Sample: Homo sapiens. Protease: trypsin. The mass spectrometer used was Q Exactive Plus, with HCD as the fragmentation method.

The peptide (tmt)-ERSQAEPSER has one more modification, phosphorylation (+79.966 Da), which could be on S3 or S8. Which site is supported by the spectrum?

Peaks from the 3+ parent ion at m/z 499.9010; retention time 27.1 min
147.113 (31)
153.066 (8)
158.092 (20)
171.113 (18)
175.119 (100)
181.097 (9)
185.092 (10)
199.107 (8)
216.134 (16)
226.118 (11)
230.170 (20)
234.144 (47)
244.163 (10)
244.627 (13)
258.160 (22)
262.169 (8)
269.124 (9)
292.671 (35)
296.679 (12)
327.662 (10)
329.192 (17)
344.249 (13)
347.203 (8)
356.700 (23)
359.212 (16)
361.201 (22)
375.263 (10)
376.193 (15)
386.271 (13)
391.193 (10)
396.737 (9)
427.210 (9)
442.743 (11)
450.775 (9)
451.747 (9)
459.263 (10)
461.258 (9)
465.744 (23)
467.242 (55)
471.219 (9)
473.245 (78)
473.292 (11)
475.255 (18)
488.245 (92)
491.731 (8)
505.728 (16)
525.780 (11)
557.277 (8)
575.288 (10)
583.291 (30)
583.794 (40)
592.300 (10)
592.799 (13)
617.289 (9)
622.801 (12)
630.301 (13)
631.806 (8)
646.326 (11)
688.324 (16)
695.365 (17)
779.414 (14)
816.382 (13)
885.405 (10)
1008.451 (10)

The modification must be on S3, not on S8, to fit y4 at 488.245, b6 2+ at 505.728 and y6 at 688.324. Position of the modification: S3. Written out: (tmt)-ERS(ph)QAEPSER.

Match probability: 99%
Explained peaks: 175.12: y1, 488.25: y4, 467.24: parent-H3PO4 3+, 292.67: b3-H3PO4 2+, 356.70: b4-H3PO4 2+, 258.16: b2 2+, 230.17: intact tag, 158.09: y1-NH3, 505.73: b6 2+, 359.21: b1, 688.32: y6, 816.38: y7, 244.63: y4 2+, 391.19: y3, 885.41: y8-H3PO4, 617.29: y5, 471.22: y4-NH3